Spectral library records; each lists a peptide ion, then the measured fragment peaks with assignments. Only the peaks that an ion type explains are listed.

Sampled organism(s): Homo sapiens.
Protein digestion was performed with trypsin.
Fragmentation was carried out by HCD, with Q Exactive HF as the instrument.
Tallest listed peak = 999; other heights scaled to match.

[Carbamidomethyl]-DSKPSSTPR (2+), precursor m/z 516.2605
m/z 74.0607 intensité 25 "immonium T"
m/z 84.0813 intensité 168 "immonium K-17"
m/z 175.1189 intensité 72 "y1"
m/z 198.1237 intensité 35 "internal SK-18"
m/z 216.1344 intensité 118 "internal SK"
m/z 226.1548 intensité 42 "internal KP"
m/z 232.0929 intensité 67 "a2"
m/z 255.1447 intensité 29 "y2-17"
m/z 260.0879 intensité 96 "b2"
m/z 272.1723 intensité 101 "y2"
m/z 322.6721 intensité 74 "y6^2"
m/z 370.1707 intensité 24 "b3-18"
m/z 386.7193 intensité 83 "y7^2"
m/z 430.2354 intensité 78 "y8^2"
m/z 547.2812 intensité 46 "y5"
m/z 644.3359 intensité 999 "y6"
m/z 772.4343 intensité 54 "y7"
Probability: 90%